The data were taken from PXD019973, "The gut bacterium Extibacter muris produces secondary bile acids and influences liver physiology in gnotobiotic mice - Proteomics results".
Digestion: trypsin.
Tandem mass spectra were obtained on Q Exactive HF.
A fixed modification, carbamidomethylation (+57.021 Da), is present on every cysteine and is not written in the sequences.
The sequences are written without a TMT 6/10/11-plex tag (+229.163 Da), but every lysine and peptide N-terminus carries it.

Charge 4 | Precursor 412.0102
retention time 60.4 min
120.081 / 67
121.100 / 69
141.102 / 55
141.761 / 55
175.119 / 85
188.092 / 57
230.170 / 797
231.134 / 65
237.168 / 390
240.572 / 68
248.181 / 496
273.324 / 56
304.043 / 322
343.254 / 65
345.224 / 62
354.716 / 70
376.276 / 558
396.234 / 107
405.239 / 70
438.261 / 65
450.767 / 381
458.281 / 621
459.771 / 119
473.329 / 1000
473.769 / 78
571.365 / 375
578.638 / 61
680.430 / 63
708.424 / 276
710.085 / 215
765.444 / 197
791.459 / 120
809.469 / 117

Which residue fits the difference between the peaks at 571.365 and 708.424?
With a residue mass of 137.059, histidine (H) matches the gap of 137.059.

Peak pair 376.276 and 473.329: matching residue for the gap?
Delta = 97.053; match: proline (P) (residue mass 97.053).

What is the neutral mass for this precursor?
1644.012 Da, i.e. (m/z − 1.00728) × 4.

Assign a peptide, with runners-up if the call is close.
IDIHTHILPK [99%]

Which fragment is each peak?
y1 at 376.276, y2 at 473.329, y2^2+ at 237.168, b1 at 343.254, b2 at 458.281, b3 at 571.365, b4 at 708.424, b4^2+ at 354.716, b5 at 809.469, b5^2+ at 405.239, b6^2+ at 473.769, b5-H2O at 791.459, b5-H2O^2+ at 396.234, a4 at 680.430, whole tag at 230.170

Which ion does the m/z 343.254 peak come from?
m/z 343.254 is assigned as b1, that is, the first residue (I), charge 1+.